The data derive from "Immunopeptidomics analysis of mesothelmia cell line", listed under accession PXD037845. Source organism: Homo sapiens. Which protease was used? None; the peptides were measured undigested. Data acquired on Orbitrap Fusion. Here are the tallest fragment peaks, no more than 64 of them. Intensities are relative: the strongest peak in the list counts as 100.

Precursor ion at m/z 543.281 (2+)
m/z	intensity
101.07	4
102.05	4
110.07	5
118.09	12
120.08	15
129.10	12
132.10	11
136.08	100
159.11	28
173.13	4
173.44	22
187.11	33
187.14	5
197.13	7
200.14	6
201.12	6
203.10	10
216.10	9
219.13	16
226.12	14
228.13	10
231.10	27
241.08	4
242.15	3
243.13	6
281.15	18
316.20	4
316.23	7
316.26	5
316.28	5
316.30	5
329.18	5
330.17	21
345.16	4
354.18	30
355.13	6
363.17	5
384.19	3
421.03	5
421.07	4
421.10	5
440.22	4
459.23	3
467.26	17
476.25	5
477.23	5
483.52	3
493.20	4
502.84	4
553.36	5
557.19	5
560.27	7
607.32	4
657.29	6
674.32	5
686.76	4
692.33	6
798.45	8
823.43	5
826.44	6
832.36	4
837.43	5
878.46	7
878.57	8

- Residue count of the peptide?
  The peptide has 9 residues.

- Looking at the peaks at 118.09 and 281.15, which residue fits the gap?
  The separation is 163.06, consistent with tyrosine (Y) at residue mass 163.06.

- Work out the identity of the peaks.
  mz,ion
118.09,y1
281.15,y2
231.10,b2
330.17,b3
477.23,b4
692.33,b6
459.23,b4-H2O
560.27,b5-H2O
674.32,b6-H2O
203.10,a2
329.18,int(TNI)
345.16,int(FTN-H2O)
363.17,int(FTN)
476.25,int(FTNI)
102.05,imm E
120.08,imm F
136.08,imm Y

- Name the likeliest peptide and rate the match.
  #1 TEVFTNIYV - 99%

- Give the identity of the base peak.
  It is imm Y at m/z 136.08: the immonium ion of tyrosine.